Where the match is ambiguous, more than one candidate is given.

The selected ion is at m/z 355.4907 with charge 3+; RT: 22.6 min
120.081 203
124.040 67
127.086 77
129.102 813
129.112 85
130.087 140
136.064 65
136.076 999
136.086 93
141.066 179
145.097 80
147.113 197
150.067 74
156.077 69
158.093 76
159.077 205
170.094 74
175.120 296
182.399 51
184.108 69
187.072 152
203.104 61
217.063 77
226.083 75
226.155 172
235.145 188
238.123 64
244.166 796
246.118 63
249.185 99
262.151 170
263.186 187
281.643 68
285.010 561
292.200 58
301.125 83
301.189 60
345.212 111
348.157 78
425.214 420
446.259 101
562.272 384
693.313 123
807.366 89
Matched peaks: R immonium = 129.112, Y immonium = 136.076, y1-NH3 = 158.093, y1 = 175.120, y2 = 262.151, y4^2 = 281.643, y3 = 425.214, y4 = 562.272, y5 = 693.313
Best match: AGENMHYSR
Confidence: 99%
Close rivals: none close
PTMs: none
Formula: C43H65N15O15S
Intensity explained: 32%
Backbone bonds with an ion: 5 of 8
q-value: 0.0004

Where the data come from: Recorded for this sample: material: conidial surface peptides (trypsin shaving); medium: potato dextrose agar. Proteolytic enzyme: trypsin. Analysis was carried out on Q Exactive HF.